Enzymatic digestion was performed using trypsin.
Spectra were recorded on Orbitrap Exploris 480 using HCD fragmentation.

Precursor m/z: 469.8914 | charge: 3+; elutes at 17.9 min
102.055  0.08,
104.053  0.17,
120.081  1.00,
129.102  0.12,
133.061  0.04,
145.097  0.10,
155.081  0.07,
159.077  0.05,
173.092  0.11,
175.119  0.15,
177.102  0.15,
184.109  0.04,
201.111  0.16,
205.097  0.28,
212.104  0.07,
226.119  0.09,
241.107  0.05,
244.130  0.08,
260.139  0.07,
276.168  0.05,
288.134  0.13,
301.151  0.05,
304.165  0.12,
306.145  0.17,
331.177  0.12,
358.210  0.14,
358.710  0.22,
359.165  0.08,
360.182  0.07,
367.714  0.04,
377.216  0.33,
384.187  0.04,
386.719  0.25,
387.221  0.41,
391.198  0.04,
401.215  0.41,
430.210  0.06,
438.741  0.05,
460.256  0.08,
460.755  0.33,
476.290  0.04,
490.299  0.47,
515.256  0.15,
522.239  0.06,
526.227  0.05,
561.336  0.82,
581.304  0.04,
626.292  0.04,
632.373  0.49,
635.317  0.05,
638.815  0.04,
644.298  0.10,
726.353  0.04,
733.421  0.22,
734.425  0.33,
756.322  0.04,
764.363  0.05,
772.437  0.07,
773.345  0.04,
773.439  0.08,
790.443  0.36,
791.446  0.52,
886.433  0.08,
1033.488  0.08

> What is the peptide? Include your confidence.
MDKFIEENPER 99%

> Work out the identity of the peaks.
ion	m/z
immonium E	102.06
immonium M	104.05
immonium F	120.08
y1	175.12
y3^2+	201.11
y2	304.17
y3-17	384.19
int(DKF)	391.20
y3	401.22
y4	515.26
b4	522.24
y9^2+	581.30
y5-18	626.29
b5	635.32
y10^2+	638.82
y5	644.30
y6-17	756.32
b6	764.36
y6	773.35
y7	886.43
y8	1033.49
Apparently also in the isolation window: FGTAAITTR [z=2] - b2 205.10, y2 276.17, b3 306.15, y3 377.22, y4 490.30, y5 561.34, y6 632.37, y7 733.42, y8 790.44